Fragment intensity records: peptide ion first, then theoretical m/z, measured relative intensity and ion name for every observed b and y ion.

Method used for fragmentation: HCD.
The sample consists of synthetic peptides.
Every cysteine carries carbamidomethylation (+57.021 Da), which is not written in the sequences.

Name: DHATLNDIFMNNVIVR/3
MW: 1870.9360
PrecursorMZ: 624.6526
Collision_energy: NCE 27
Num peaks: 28
175.119 140 y1
253.093 70 b2
274.187 110 y2
324.130 70 b3
326.656 10 b6(2+)
357.716 10 y6(2+)
384.170 140 b7(2+)
387.271 240 y3
423.237 60 y7(2+)
425.178 70 b4
440.712 60 b8(2+)
486.340 120 y4
496.771 90 y8(2+)
514.246 50 b9(2+)
538.262 80 b5
600.383 190 y5
652.305 90 b6
693.809 70 b12(2+)
714.426 579 y6
743.343 60 b13(2+)
767.332 999 b7
845.466 500 y7
880.416 559 b8
992.535 679 y8
1027.484 220 b9
1105.619 10 y9
1158.525 30 b10
1272.568 10 b11

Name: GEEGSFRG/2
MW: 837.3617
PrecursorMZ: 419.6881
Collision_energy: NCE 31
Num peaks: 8
187.071 450 b2
232.140 150 y2
233.624 60 y4(2+)
316.114 20 b3
379.209 200 y3
466.241 210 y4
523.262 989 y5
652.305 999 y6

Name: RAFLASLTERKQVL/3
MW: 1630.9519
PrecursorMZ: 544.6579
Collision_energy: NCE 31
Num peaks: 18
132.102 809 y1
231.170 238 y2
280.171 95 b5(2+)
322.216 143 y5(2+)
375.214 143 b3
437.261 190 y7(2+)
488.298 333 b4
493.803 143 y8(2+)
559.335 476 b5
573.325 238 b10(2+)
637.372 856 b11(2+)
646.367 856 b6
701.402 999 b12(2+)
750.936 143 b13(2+)
759.451 238 b7
772.468 143 y6
873.515 476 y7
1073.631 143 y9

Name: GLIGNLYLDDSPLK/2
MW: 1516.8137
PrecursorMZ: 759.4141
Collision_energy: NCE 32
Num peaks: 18
147.113 70 y1
171.113 190 b2
260.197 30 y2
284.197 90 b3
341.218 50 b4
357.250 390 y3
444.282 380 y4
455.261 60 b5
559.309 240 y5
568.345 60 b6
674.336 310 y6
731.409 10 b7
787.420 539 y7
950.483 999 y8
1063.567 320 y9
1177.610 230 y10
1234.631 839 y11
1347.715 110 y12

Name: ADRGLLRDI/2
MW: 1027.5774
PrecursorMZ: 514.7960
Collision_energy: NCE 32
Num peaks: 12
187.071 50 b2
247.129 100 y2
343.172 150 b3
391.735 300 b7(2+)
403.230 100 y3
421.764 999 y7(2+)
449.249 599 b8(2+)
513.278 150 b5
516.314 150 y4
626.362 250 b6
629.398 50 y5
686.420 400 y6

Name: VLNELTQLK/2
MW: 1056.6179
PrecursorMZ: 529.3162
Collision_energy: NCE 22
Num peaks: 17
147.113 50 y1
213.160 519 b2
260.197 40 y2
327.203 90 b3
388.255 40 y3
423.240 170 y7(2+)
456.245 80 b4
479.782 130 y8(2+)
489.303 180 y4
569.329 50 b5
602.387 170 y5
670.377 10 b6
731.430 150 y6
798.436 10 b7
845.473 999 y7
911.520 20 b8
958.557 100 y8

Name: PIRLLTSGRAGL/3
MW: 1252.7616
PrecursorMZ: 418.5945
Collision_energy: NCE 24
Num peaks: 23
132.102 90 y1
184.126 50 b3(2+)
189.123 30 y2
211.144 60 b2
240.668 240 b4(2+)
280.661 310 y6(2+)
297.210 999 b5(2+)
331.185 250 y7(2+)
347.734 649 b6(2+)
367.245 80 b3
391.250 60 b7(2+)
416.262 20 y4
473.283 360 y5
480.329 180 b4
497.811 20 b9(2+)
522.320 420 y10(2+)
560.315 799 y6
561.841 80 b11(2+)
578.862 839 y11(2+)
593.413 300 b5
661.363 480 y7
694.461 60 b6
774.447 20 y8